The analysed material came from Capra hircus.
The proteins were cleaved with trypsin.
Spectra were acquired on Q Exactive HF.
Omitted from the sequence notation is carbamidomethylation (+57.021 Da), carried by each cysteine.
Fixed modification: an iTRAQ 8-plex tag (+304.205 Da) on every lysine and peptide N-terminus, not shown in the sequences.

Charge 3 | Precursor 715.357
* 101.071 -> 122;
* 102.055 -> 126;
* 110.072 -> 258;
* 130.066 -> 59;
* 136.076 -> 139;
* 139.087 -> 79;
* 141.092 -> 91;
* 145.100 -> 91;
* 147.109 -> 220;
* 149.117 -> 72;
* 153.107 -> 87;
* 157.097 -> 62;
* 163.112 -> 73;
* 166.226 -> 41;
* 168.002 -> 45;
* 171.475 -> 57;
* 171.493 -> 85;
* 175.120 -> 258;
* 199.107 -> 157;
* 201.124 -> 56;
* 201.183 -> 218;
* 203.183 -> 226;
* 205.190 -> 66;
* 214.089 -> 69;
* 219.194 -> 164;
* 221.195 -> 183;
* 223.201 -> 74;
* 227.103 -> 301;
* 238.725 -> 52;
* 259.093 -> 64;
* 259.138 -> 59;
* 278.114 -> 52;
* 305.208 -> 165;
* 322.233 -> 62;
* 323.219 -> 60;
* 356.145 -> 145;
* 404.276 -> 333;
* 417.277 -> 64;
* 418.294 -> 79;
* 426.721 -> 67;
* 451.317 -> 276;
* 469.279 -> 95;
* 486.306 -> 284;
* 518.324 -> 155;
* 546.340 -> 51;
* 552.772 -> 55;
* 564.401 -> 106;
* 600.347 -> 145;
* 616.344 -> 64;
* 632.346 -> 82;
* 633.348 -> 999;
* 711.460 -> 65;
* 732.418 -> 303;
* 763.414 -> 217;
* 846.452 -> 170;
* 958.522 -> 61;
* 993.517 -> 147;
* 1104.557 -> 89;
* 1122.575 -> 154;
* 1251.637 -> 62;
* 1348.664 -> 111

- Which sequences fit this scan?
  VNDVPEEFM[Oxidation]YNPLTR (confidence 99%)

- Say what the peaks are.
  {"immonium E": 102.055, "immonium Y": 136.076, "y1": 175.120, "y2-NH3": 259.138, "PEE internal": 356.145, "b1": 404.276, "y4-NH3": 469.279, "y4": 486.306, "b2": 518.324, "y5": 600.347, "b3": 633.348, "b4": 732.418, "y6": 763.414, "y7-CH4SO": 846.452, "b6": 958.522, "y8-CH4SO": 993.517, "y11-CH4SO": 1348.664}

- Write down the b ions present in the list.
  b1, b2, b3, b4 and b6.

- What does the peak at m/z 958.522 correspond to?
  It is b6 at m/z 958.522: the first 6 residues (VNDVPE), charge 1+.